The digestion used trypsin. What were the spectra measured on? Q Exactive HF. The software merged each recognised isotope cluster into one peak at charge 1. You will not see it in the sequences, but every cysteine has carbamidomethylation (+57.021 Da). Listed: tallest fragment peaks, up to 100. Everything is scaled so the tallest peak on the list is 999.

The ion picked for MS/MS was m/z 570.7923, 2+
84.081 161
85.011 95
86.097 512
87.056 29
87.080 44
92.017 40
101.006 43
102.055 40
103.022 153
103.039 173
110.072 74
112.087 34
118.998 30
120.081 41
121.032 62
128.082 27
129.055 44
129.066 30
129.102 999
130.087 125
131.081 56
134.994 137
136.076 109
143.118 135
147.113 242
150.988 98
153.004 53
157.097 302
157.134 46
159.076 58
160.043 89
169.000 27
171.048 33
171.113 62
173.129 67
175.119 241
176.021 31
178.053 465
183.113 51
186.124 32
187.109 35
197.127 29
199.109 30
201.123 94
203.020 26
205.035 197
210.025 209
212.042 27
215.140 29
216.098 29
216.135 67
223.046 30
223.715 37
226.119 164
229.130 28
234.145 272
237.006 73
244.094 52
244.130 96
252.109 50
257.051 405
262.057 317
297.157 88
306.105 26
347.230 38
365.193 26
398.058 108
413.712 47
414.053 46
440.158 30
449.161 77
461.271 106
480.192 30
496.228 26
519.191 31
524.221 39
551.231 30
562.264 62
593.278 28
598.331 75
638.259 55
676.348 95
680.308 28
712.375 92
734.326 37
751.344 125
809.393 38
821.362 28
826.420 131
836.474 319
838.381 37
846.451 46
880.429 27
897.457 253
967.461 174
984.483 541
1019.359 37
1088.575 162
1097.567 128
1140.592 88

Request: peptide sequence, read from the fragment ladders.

Precursor (2+) at m/z 570.7923: neutral mass 1139.570 Da.

Beginning at water plus a proton (19.018), read the y ions from the C-terminus:
y1 147.113: +128.095 = K
y2 234.145: +87.032 = S
y3 347.230: +113.085 = L/I
y4 461.271: +114.041 = N
y5 598.331: +137.060 = H
y6 712.375: +114.044 = N
y7 826.420: +114.045 = N
y8 897.457: +71.037 = A
y9 984.483: +87.026 = S
Difference between MH+ and the last y ion: 156.09 = maybe R, or G + V; order not shown

We read the b series from the N-terminus, starting from a proton (1.007):
b(n) 157.097: +156.090 = maybe R, or G + V; order not shown
b(n) 244.130: +87.033 = S
b(n) 680.308: +436.178 = a stretch that the mass alone does not identify

Reading, N- to C-terminus: [gap 156.090]SANNHNLSK (unresolved stretches are given as masses). I and L are not distinguished.

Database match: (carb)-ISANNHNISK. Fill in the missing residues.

- (carb)-I: calculated 156.090, observed 156.090
Total: 1139.568 Da calculated, 1139.570 Da from the precursor.

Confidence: fairly confident, 90%
Fragment annotation:
84.081	imm K-17
86.097	imm L/I
87.056	imm N
110.072	imm H
129.102	a1
130.087	y1-17
131.081	int SA-28
147.113	y1
157.097	b1
159.076	int SA
173.129	int IS-28
183.113	int IS-18
201.123	int IS
216.135	a2
226.119	b2-18
234.145	y2
244.130	b2
252.109	int NH
297.157	b3-18
347.230	y3
365.193	int HNI
413.712	y7^2
461.271	y4
480.192	int NNHN
598.331	y5
680.308	b6
712.375	y6
809.393	y7-17
826.420	y7
880.429	y8-17
897.457	y8
967.461	y9-17
984.483	y9